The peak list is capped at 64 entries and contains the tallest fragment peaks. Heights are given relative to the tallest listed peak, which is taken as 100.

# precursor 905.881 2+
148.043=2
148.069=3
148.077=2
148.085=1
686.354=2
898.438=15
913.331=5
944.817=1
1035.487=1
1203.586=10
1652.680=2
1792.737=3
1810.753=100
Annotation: 686.354 y8, 898.438 y10, 1035.487 y11, 1203.586 y13, 1652.680 y16, 913.331 b8, 1810.753 parent
Sequence: SAC(cam)C(cam)EPAHPDGTAGPGAR
Assignment confidence: good
PTMs: carbamidomethylation on C3 and carbamidomethylation on C4; Molecular formula: C71H111N25O27S2; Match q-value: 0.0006; Source protein: Taperin (Tprn, A2AI08); Order not shown by the fragments: S1-A2, C3-E5, P6-A7, P9-D10, G11-R18

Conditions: Species: Mus musculus. The study identifies proteins interacting with the coinhibitory receptor PD-1 in primary mouse CD4+ effector T cells by affinity purification of endogenously Twin-Strep-tagged PD-1 followed by mass spectrometry. Cells from PD-1-OST knock-in mice and from wild-type control mice were left unstimulated or treated with pervanadate for 2, 5 or 15 min, in three independent biological replicates. Experimental condition: material: CD4+ effector T cells; extract: Strep-Tactin affinity purification of PD-1 complexes. Digest: trypsin. Data were collected on Orbitrap Fusion Lumos. Processing: isotope clusters collapsed and converted to charge 1; other peaks left as measured.